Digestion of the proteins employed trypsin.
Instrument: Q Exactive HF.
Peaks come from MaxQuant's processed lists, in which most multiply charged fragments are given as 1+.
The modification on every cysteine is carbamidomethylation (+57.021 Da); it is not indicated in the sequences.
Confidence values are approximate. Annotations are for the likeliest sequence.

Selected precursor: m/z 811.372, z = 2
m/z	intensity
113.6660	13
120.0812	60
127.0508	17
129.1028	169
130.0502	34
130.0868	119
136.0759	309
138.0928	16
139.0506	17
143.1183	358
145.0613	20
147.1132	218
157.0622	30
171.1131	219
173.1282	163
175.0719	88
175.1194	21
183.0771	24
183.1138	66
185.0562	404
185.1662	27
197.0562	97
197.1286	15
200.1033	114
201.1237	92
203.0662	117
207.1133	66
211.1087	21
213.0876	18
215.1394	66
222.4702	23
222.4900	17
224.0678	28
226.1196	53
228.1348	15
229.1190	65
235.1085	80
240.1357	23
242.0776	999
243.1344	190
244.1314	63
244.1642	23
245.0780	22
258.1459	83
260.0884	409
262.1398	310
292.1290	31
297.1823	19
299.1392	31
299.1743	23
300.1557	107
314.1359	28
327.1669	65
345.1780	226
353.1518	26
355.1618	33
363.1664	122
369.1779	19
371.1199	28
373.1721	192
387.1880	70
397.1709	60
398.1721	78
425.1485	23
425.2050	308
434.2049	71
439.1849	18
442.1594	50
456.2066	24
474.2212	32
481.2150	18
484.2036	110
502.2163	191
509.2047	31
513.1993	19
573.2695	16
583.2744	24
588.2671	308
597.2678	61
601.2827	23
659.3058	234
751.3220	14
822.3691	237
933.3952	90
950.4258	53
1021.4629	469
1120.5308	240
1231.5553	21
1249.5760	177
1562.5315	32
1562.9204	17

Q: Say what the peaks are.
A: 127.0508: int(SG-H2O), 129.1028: y1-H2O, 130.0868: y1-NH3, 136.0759: imm Y, 143.1183: int(GL-CO), 145.0613: int(SG), 147.1132: y1, 171.1131: int(GL), 175.0719: a2, 185.0562: b2-H2O, 200.1033: int(AQ), 201.1237: int(EV-CO), 203.0662: b2, 207.1133: int(YA-CO), 211.1087: int(EV-H2O), 215.1394: int(LE-CO), 229.1190: int(EV), 235.1085: int(YA), 240.1357: int(SGL-H2O), 242.0776: b3-H2O, 243.1344: int(LE), 244.1314: y2-H2O, 258.1459: int(SGL), 260.0884: b3, 262.1398: y2, 292.1290: int(QY), 299.1743: int(VAQ), 300.1557: int(GLE), 345.1780: a4, 355.1618: b4-H2O, 363.1664: int(AQY), 373.1721: b4, 387.1880: int(SGLE), 398.1721: int(YAY), 425.2050: y3, 434.2049: int(AQYA), 442.1594: int(YYD), 474.2212: a5, 484.2036: b5-H2O, 502.2163: b5, 513.1993: int(AYYD), 583.2744: b6-H2O, 588.2671: y4, 601.2827: b6, 659.3058: y5, 822.3691: y6, 933.3952: y7-NH3, 950.4258: y7, 1021.4629: y8, 1120.5308: y9, 1231.5553: y10-H2O, 1249.5760: y10

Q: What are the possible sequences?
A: DSGLEVAQYAYYDK
Est. probability: 99%